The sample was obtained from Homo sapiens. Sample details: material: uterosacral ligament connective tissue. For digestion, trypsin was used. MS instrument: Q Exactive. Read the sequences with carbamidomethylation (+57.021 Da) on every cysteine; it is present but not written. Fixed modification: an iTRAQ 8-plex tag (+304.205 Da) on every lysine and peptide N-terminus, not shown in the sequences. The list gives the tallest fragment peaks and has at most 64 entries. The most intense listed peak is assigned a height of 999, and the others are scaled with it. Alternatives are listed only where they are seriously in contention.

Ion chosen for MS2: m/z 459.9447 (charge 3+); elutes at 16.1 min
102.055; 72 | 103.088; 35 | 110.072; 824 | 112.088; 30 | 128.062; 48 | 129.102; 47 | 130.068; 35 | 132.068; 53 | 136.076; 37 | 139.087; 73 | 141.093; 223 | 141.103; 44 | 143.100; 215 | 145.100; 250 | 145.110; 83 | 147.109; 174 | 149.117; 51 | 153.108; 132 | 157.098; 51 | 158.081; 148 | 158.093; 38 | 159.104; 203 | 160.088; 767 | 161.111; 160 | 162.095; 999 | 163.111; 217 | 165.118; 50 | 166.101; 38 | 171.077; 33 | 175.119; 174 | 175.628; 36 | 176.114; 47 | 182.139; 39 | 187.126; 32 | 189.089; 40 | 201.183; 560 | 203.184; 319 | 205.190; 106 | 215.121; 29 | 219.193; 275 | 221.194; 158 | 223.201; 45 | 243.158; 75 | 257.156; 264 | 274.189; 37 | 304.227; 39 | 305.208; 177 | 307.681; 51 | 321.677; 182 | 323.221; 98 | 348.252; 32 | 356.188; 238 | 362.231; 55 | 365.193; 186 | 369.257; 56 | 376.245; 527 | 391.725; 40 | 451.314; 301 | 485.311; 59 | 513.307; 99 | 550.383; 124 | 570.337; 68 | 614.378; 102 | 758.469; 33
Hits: {"AHESVVK": "confident"}
PTMs: only the fixed ones | Chemical formula: C47[13C]14H104N16[15N]2O17 | Precursor error: -8.3 ppm | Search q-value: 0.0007 | From protein: Cytochrome c oxidase subunit 4 isoform 1, mitochondrial (COX4I1, P13073) | Residues: 23-29 | Species: Homo sapiens | Observed mass: 1376.812 Da
Fragment ions:
  110.072 H immonium
  376.245 b1
  451.314 y1
  257.156 b2++
  356.188 b4-H2O++
  365.193 b4++
  321.677 b3++
  305.208 whole tag
  550.383 y2
  513.307 b2
  102.055 E immonium
  485.311 a2
  348.252 a1